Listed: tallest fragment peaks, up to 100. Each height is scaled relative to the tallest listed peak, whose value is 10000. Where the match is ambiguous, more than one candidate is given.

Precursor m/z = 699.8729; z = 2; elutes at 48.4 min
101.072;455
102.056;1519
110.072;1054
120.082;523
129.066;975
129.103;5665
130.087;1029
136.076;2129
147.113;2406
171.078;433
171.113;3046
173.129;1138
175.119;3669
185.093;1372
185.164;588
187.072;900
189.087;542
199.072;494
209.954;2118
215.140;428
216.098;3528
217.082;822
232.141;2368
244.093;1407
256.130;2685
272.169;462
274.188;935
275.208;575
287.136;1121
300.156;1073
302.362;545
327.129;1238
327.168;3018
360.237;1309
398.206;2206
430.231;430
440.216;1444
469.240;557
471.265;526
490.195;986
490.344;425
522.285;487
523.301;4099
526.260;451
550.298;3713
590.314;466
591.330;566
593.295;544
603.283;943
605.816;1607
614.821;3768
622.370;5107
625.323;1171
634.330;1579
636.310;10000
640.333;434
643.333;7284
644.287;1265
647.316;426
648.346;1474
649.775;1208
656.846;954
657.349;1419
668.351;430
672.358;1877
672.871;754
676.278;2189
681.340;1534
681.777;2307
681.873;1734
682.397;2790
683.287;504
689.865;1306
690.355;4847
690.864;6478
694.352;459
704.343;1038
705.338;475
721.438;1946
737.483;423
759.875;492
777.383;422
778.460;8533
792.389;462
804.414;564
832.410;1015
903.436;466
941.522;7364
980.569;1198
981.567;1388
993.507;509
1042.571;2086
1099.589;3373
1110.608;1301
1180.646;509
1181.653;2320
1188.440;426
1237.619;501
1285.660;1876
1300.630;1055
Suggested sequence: IGEGTYGVVYKGR (prob. 99%)
Modifications: none
Formula: C63H99N17O19
Precursor mass error: +0.7 ppm
Intensity explained: 46%
Backbone bonds with an ion: 12 of 12
Precursor neutral mass: 1397.731 Da
Order not fixed by the main ion series: none
Fragment annotation: 778.46 [y7]; 941.52 [y8]; 643.33 [y12 2+]; 690.86 [p-H2O 2+]; 622.37 [y5]; 523.30 [y4]; 614.82 [y11 2+]; 550.30 [y10 2+]; 175.12 [y1]; 1099.59 [y10]; 171.11 [b2]; 232.14 [y2]; 136.08 [immonium Y]; 1042.57 [y9]; 721.44 [y6]; 1285.66 [y12]; 605.82 [y11-H2O 2+]; 634.33 [y12-H2O 2+]; 102.06 [immonium E]; 440.22 [b5-H2O]; 244.09 [int GEG]; 360.24 [y3]; 300.16 [b3]; 603.28 [b6-H2O]; 187.07 [int GE]; 471.27 [y8 2+]; 777.38 [b8]

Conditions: Taxon: Homo sapiens. Recorded for this sample: material: cultured breast cancer cells. Digestion protease: trypsin. Fragmentation by HCD.